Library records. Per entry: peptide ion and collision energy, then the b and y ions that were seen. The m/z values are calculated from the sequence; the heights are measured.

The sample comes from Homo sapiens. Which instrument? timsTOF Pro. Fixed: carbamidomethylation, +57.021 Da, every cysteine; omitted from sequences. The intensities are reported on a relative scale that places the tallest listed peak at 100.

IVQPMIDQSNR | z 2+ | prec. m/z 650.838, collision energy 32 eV
```
341.218, 49 b3
504.252, 32 y4
619.279, 100 y5
682.396, 25 b6
732.363, 40 y6
863.404, 28 y7
960.457, 36 y8
1088.515, 31 y9
```

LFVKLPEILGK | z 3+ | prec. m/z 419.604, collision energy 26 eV
```
204.134, 100 y2
317.218, 77 y3
430.302, 48 y4
488.323, 61 b4
559.345, 34 y5
656.398, 33 y6
769.482, 52 y7
897.577, 49 y8
```

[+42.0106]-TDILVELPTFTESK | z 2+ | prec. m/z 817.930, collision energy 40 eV
```
485.261, 100 b4
712.351, 95 y6
809.404, 52 y7
826.456, 73 b7
923.508, 81 b8
```

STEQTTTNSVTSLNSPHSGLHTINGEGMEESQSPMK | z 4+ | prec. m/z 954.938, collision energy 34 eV
```
318.130, 100 b3
446.188, 30 b4
547.236, 49 b5
648.284, 18 b6
677.329, 62 y6
712.295, 86 y13++
749.331, 53 b7
893.416, 75 b17++
935.414, 24 y8
972.943, 92 y18++
1133.515, 35 y21++
1309.540, 51 y12
1477.685, 80 y28++
```

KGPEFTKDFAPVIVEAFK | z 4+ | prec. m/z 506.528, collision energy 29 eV
```
294.181, 49 y2
365.218, 75 y3
412.219, 85 b4
451.771, 100 y8++
452.232, 67 b8++
494.261, 87 y4
525.766, 70 b9++
559.287, 58 b5
561.285, 76 b10++
593.329, 94 y5
609.811, 42 b11++
659.346, 59 b12++
660.335, 51 b6
706.413, 67 y6
788.430, 78 b7
805.482, 50 y7
903.457, 59 b8
1050.526, 51 b9
```

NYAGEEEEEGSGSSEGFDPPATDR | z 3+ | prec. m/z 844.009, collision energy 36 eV
```
349.151, 32 b3
391.194, 63 y3
459.719, 30 y8++
462.231, 5 y4
535.215, 37 b5
559.283, 25 y5
656.336, 100 y6
664.257, 27 b6
740.321, 28 y15++
771.363, 36 y7
918.432, 43 y8
922.342, 51 b8
975.453, 29 y9
1051.385, 25 b9
1195.439, 32 b11
1335.581, 7 y13
```